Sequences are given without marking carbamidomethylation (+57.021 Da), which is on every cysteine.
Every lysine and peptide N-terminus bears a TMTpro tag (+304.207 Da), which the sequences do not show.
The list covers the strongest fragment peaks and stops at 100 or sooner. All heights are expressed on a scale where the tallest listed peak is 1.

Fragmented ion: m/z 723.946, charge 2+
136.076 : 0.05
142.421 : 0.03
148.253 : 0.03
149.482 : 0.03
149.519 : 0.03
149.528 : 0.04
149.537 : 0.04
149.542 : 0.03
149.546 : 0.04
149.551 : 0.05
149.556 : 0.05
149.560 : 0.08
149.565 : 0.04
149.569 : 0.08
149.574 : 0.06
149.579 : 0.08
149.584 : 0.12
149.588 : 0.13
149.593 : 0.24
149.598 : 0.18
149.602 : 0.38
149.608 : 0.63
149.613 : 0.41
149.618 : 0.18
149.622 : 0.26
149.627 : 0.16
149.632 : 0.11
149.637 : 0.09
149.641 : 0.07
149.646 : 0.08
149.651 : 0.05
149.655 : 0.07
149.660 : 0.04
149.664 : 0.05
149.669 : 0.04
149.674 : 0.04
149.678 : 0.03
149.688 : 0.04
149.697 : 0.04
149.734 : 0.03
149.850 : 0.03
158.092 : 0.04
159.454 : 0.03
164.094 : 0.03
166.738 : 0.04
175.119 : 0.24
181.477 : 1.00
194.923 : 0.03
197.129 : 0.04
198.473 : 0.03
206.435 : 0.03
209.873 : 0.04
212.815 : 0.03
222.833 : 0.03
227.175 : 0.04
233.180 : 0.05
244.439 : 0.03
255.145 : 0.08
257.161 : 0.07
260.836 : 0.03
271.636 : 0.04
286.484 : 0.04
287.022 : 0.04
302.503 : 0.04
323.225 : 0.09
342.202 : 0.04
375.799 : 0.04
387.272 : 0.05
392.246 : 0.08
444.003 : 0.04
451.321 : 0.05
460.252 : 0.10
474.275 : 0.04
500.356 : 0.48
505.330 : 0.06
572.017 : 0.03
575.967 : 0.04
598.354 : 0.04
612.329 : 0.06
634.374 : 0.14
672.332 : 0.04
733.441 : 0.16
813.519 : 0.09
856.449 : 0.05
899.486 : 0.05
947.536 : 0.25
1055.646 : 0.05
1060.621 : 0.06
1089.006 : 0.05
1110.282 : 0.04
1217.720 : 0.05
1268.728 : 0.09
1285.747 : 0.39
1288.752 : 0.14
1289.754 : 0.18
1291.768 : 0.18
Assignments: 175.119 (y1), 387.272 (y3), 500.356 (y4), 813.519 (y7), 1055.646 (y9), 392.246 (b1), 505.330 (b2), 634.374 (b3), 733.441 (b4), 947.536 (b6), 1060.621 (b7), 158.092 (y1-NH3), 257.161 (y2-NH3), 598.354 (y5-NH3)
Proposed peptide: SLEVVDLLVR
Conf.: near certain, 99%
Modifications: only the fixed ones
Organism: Mus musculus
Precursor neutral mass: 1445.877 Da
Residues the ladder does not order: V5-D6, L8-V9

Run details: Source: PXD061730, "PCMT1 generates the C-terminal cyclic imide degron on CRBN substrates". The study's record names Homo sapiens and Mus musculus. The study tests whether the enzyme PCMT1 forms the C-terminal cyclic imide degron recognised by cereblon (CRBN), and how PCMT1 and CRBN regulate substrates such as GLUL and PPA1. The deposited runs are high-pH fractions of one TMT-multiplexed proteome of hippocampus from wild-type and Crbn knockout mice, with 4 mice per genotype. Recorded for this sample: run type: fraction series; material: hippocampus; tmt channels: wild type and Crbn knockout mice (4 each); fraction: 14. Proteins were subjected to digestion with trypsin. The peptide ions were fragmented by HCD; the mass spectrometer was Orbitrap Eclipse.